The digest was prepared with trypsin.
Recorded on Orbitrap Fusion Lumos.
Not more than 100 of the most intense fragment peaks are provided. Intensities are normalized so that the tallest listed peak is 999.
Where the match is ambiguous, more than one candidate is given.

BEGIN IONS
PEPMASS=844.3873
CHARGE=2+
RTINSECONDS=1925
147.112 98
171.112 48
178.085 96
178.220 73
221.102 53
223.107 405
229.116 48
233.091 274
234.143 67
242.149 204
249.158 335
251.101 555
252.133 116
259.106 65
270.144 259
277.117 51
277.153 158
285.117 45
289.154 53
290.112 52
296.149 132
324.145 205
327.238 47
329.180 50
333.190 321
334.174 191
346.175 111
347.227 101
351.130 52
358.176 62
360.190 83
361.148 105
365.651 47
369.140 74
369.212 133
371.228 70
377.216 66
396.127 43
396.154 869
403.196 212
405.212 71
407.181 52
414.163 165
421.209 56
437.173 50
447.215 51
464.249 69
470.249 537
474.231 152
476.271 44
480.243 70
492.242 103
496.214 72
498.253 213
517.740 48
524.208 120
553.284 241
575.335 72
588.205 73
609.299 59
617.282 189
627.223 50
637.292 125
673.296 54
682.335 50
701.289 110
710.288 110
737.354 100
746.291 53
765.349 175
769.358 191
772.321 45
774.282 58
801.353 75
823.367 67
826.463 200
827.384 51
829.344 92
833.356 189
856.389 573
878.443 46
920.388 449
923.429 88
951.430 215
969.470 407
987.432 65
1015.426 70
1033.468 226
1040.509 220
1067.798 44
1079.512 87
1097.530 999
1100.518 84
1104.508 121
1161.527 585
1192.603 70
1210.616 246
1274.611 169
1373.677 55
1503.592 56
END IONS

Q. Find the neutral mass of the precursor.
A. 1686.760 Da, which is the difference m/z − 1.00728 multiplied by 2.

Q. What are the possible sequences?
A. YSYLGALSSEM[+15.9949]HWK 99%

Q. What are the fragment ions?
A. 1097.530 y10-CH4SO, 396.154 b3-H2O, 1161.527 y10, 856.389 y7-CH4SO, 251.101 b2, 470.249 y3, 920.388 y7, 969.470 y8-CH4SO, 223.107 a2, 333.190 y2, 233.091 b2-H2O, 1210.616 y11-CH4SO, 553.284 y4-CH4SO, 1033.468 y8, 1040.509 y9-CH4SO, 242.149 internal-LGA, 334.174 internal-YLG, 769.358 y6-CH4SO, 617.282 y4, 833.356 y6, 1274.611 y11, 414.163 b3, 637.292 b6-H2O, 1104.508 y9, 147.112 y1, 405.212 internal-YLGA, 421.209 internal-SYLG, 1373.677 y12-CH4SO, 329.180 internal-GALS

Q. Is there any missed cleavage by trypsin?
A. No, none.

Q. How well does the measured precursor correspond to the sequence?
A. The mass error is -6.6 ppm, as the calculated m/z is 844.3929.

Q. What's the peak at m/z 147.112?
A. What appears at m/z 147.112 is y1, namely the last residue (K), charge 1+.

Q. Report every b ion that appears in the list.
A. b2 and b3.